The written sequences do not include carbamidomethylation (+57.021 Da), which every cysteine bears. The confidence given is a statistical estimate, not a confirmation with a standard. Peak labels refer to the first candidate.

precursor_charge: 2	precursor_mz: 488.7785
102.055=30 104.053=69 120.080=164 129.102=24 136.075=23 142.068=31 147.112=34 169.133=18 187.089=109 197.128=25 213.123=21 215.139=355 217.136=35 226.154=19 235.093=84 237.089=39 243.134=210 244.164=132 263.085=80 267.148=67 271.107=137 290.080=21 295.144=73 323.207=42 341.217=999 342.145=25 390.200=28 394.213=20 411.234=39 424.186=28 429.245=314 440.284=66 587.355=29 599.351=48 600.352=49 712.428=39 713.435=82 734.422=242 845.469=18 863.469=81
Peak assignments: {"y3": 341.22, "a2": 215.14, "y6": 734.42, "b2": 243.13, "imm. F": 120.08, "y2": 244.16, "y7": 863.47, "FF internal": 295.14, "FF-28 internal": 267.15, "y4": 440.28, "y3-18": 323.21, "y1": 147.11, "imm. E": 102.06, "y5": 587.36, "EFF internal": 424.19, "b3": 390.20, "VP internal": 197.13, "y1-18": 129.10, "FFV internal": 394.21, "y2-18": 226.15, "VP-28 internal": 169.13}
Likeliest peptide: LEFFVPPK (0.99)
Modifications: none | Molecular formula: C50H73N9O11 | Precursor mass error: -0.5 ppm | Explained intensity: 68% | Backbone bonds with an ion: 7 of 7 | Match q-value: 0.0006 | Stretches of unproven order: none

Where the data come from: The peptides result from digestion with trypsin. Measured on Orbitrap Fusion Lumos.